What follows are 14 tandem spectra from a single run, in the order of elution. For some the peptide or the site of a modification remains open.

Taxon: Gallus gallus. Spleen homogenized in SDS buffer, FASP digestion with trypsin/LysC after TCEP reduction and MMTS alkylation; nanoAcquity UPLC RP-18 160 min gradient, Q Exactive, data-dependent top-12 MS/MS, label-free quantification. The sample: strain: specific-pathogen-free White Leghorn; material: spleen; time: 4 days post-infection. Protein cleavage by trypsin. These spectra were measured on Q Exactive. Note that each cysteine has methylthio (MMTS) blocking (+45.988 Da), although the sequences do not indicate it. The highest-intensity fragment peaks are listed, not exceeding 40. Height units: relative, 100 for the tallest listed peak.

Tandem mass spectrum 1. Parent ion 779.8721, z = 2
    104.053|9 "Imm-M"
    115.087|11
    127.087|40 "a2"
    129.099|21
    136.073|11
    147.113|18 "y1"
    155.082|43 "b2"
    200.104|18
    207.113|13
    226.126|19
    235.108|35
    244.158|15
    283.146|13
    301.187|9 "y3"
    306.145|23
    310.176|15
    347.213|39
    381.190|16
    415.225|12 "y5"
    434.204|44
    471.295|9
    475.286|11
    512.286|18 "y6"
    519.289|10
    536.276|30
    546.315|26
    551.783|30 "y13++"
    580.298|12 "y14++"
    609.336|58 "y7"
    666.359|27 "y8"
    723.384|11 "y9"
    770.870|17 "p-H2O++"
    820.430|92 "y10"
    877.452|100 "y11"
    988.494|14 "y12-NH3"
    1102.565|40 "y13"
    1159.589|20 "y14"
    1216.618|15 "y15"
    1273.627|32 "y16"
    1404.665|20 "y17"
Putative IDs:
1) GPMGGGPQGPGGPPGGGPK (prob. 99%)
Mods: none | Protein match: Splicing factor proline and glutamine rich (SFPQ, A0A1D5P8I3)

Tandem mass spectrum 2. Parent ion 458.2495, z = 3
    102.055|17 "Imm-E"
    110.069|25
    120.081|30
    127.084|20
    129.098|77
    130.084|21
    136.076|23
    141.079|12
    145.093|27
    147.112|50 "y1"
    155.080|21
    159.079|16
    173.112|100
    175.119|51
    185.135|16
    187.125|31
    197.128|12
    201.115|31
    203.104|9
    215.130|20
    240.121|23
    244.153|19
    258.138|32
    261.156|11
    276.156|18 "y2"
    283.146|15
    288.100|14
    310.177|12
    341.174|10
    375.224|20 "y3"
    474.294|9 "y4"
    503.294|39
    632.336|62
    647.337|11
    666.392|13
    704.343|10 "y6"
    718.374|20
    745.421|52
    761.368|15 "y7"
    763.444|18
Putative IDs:
1) IKEQLGDDVVEK (prob. 90%)
Mods: none

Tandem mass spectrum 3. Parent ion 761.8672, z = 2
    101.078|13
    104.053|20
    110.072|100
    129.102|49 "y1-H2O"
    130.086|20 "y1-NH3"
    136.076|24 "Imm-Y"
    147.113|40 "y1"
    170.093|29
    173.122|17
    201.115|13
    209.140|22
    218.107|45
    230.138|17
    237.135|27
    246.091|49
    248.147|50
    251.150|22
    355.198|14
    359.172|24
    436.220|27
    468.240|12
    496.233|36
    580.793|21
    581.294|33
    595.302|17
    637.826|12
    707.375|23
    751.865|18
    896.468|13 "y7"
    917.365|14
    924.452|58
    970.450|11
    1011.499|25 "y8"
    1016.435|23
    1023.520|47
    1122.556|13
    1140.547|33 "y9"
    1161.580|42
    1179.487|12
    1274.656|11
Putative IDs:
1) (pyro)-QASLEDYEETVKK (prob. 90%)
Mods: cyclisation to pyroglutamate on the N-terminus | Protein match: Alpha-aminoadipic semialdehyde dehydrogenase (ALDH7A1, A0A8V0X4A6)

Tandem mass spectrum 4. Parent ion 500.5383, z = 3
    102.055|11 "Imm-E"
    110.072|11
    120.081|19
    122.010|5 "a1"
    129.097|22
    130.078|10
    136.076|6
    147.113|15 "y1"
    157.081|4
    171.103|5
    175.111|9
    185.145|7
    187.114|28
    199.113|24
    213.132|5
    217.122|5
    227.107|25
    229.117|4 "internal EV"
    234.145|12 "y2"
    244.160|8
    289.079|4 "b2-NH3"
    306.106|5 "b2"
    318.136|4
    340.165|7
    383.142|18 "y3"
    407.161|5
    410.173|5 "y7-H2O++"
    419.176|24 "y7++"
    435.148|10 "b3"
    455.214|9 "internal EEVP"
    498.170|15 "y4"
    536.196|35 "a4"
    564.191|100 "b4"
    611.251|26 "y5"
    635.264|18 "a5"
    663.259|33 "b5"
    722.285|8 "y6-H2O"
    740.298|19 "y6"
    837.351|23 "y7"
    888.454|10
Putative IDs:
1) CREEVPELDCSK (prob. 99%)
Mods: only the fixed ones | Protein match: Ovoinhibitor (SPINK5, P10184)

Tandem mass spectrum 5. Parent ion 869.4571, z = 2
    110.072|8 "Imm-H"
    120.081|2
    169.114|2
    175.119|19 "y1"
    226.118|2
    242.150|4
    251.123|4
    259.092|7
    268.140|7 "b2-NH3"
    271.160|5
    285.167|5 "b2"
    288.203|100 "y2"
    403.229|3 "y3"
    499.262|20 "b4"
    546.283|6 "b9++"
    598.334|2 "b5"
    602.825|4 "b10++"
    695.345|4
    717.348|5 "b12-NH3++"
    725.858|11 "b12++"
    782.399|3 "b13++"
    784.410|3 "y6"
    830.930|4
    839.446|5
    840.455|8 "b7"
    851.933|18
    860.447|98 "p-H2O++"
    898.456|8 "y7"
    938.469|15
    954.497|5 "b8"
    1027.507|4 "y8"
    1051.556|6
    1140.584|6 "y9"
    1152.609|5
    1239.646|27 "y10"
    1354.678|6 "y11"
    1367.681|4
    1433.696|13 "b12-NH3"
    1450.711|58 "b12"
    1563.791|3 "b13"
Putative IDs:
1) QRVDVLENHLMDLR (prob. 99%)
Mods: none | Protein match: Glutathione S-transferase 2 (GSTM2, P20136)

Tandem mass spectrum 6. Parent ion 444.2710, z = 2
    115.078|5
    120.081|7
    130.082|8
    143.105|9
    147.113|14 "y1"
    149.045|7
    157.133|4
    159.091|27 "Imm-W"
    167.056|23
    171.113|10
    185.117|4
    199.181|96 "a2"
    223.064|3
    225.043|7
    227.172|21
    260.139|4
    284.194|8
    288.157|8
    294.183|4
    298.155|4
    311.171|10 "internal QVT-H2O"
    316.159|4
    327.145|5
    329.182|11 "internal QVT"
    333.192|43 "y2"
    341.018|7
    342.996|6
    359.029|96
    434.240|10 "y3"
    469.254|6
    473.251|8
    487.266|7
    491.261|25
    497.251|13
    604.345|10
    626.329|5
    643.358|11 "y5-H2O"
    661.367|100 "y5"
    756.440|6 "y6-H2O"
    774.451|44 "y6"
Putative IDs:
1) IIQVTWK (prob. 98%)
Mods: none | Protein match: Embigin (EMB, A2MXY3)

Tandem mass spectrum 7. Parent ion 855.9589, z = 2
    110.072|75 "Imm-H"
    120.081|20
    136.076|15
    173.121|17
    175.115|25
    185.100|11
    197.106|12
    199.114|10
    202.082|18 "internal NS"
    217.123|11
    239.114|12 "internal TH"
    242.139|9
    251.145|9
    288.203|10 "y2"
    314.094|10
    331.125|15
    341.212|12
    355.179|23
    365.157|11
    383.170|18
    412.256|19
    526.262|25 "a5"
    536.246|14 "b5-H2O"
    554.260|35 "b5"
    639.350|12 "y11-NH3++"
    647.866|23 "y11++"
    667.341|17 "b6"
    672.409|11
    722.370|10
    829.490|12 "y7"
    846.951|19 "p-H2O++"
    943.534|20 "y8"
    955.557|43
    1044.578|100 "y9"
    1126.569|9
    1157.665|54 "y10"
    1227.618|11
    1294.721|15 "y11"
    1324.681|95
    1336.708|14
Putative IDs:
1) SLDTHITNSLNNIIR (prob. 90%)
Mods: none

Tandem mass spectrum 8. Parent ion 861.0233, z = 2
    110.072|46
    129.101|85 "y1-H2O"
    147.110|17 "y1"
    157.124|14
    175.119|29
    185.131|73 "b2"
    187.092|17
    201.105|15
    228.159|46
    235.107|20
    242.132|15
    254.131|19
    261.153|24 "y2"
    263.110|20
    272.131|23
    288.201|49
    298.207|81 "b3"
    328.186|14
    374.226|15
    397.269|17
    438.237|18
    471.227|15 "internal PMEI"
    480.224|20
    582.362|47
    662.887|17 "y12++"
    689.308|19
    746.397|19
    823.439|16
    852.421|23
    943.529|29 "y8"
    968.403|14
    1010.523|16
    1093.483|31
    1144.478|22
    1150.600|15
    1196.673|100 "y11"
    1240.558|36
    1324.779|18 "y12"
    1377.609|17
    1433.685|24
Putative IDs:
1) IAIVKPGVPMEIVLNK (prob. 90%)
Mods: none

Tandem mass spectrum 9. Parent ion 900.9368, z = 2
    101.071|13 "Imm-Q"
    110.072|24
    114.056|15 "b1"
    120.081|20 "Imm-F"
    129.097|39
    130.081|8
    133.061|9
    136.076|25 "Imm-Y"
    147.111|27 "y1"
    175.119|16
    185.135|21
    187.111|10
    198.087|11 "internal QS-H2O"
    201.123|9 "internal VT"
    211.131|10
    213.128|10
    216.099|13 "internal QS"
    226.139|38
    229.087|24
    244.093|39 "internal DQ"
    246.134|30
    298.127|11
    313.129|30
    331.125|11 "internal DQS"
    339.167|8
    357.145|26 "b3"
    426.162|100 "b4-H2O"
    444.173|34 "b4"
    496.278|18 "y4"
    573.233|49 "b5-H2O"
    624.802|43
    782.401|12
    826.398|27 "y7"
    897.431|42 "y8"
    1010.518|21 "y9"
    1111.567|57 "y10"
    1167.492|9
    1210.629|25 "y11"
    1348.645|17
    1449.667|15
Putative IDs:
1) (ac)-ADQSFVTLATNDSYVK (prob. 99%)
Mods: acetylation on the N-terminus

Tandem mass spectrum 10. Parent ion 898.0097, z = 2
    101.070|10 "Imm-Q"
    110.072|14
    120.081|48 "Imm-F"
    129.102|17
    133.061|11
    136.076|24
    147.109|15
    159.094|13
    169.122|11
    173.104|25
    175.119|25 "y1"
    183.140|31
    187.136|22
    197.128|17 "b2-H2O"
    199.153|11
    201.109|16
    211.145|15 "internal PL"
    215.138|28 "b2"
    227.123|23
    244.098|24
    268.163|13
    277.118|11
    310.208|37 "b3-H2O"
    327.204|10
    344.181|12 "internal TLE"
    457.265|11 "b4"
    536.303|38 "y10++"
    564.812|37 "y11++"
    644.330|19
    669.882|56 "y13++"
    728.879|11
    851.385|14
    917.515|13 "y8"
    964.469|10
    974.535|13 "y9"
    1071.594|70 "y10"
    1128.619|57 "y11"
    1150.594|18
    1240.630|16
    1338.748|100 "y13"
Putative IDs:
1) LTLEPLGPGPSQALVFR (prob. 90%)
Mods: none | Protein match: Nei like DNA glycosylase 1 (NEIL1, A0A8V0ZC51)

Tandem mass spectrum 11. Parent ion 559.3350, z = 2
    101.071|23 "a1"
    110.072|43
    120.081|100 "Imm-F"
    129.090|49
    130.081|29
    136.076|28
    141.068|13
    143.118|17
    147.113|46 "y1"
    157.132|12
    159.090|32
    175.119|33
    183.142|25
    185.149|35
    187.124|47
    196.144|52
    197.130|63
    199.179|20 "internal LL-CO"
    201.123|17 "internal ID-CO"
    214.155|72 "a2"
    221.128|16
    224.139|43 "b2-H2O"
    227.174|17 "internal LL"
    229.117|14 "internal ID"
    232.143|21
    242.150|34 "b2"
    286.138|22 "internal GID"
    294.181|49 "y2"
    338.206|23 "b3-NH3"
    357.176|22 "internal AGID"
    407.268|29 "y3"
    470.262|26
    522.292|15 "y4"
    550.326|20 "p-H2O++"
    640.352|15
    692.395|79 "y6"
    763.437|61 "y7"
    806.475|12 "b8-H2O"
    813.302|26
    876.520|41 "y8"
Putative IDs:
1) QLLAGIDLFK (prob. 99%)
Mods: none | Protein match: Endonuclease domain containing 1 (ENDOD1, A0A8V0Y2I3)

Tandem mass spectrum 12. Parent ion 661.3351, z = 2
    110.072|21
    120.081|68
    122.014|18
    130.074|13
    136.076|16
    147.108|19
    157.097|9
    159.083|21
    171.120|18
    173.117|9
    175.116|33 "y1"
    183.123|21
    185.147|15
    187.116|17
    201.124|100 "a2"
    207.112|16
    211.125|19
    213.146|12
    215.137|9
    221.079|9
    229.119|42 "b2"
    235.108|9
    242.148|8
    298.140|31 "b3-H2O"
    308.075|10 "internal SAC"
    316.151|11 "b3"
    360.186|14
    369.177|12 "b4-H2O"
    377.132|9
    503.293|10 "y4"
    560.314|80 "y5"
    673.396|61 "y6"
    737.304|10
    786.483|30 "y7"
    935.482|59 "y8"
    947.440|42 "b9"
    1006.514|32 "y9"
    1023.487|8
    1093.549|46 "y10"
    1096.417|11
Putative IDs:
1) DLSACLLGQSLR (prob. 99%)
Mods: only the fixed ones | Protein match: Thy-1 membrane glycoprotein (THY1, Q07212)

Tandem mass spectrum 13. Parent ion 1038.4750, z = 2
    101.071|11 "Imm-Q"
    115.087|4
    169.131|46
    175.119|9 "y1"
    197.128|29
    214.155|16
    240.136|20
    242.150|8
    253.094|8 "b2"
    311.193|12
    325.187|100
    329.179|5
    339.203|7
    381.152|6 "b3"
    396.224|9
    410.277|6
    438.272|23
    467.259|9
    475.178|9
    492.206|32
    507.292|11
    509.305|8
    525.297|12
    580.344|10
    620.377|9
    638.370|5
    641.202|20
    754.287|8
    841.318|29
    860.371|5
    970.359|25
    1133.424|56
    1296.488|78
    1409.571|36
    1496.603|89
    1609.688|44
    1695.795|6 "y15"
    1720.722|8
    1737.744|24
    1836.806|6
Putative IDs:
1) DHQPCIIFMDEIDAIGGR (prob. 45%)
2) VSELFGGCCRPTGAAFRGR (prob. 15%)

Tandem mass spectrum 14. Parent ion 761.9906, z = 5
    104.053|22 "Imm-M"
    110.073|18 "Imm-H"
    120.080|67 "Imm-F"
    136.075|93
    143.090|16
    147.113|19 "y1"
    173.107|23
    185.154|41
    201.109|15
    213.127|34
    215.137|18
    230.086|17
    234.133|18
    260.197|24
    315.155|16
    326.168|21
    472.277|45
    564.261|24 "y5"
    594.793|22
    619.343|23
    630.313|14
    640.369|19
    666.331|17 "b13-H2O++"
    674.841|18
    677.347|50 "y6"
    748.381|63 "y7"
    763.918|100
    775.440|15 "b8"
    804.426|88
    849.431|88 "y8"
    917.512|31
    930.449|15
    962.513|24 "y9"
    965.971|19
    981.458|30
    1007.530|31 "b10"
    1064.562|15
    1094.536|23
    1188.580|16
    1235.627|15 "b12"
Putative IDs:
1) AALPSHVVTMLDNFPTNLHPMSQLSAAITALNSESK (prob. 90%)
Mods: none | Protein match: Citrate synthase (CS, A0A8V1A0Y3)